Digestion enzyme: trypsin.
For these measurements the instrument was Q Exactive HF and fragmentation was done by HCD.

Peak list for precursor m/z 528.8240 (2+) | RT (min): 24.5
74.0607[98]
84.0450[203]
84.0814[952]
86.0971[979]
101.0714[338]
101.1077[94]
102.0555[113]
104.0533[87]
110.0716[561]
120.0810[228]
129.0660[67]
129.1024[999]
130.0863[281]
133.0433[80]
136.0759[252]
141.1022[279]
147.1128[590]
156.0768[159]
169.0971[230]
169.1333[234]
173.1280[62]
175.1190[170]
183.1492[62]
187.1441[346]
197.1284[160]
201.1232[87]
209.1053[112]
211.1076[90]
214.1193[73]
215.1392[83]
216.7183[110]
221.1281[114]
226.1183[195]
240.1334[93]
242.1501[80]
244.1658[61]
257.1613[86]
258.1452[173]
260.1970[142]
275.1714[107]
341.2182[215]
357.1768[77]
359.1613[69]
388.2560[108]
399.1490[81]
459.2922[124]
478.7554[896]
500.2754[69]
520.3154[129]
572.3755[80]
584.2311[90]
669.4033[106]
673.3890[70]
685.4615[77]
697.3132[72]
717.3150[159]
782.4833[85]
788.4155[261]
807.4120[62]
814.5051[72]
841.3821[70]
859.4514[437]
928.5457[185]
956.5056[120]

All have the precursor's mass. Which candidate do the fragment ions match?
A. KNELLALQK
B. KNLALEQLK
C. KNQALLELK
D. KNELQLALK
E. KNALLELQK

Answer A: KNELLALQK.

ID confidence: 99%
Fragment assignments:
y1 147.1128
y2 275.1714
y3 388.2560
y4 459.2922
y5 572.3755
y6 685.4615
y7 814.5051
y8 928.5457
b7 782.4833
y1-H2O 129.1024
y1-NH3 130.0863
y2-H2O 257.1613
y2-NH3 258.1452
b2-NH3 226.1183
a1 101.1077
parent-NH3++ 520.3154
internal NEL 357.1768
Imm-E-H2O 84.0450
Imm-K-NH3 84.0814
Imm-L/I 86.0971
Imm-Q 101.0714
Imm-E 102.0555